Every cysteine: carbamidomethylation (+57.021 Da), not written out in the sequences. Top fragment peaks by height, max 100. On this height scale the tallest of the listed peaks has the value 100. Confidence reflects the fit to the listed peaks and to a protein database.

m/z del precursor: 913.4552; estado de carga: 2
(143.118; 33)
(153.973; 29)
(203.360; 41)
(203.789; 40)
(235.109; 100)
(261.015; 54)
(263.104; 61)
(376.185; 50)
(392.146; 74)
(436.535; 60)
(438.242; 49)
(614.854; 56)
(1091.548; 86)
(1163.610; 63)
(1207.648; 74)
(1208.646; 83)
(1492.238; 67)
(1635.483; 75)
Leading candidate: DFELNPNSVHALINDK
Probability correct: 90%
Modified residues: none
Chemical formula: C80H124N22O27
Error: -2.6 ppm
Explained intensity: 40%
Bond coverage: 4 of 15
Order not fixed by the main ion series: D1-F2, L4-N5, P6-I13, N14-K16
Fragment ions: 235.11 = a2, 263.10 = b2, 376.19 = y3, 392.15 = b3, 1207.65 = y11, 1208.65 = y11 isotope

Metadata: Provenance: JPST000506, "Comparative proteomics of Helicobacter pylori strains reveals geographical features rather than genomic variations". Sample conditions: organism: Helicobacter pylori. Cleavage enzyme: trypsin.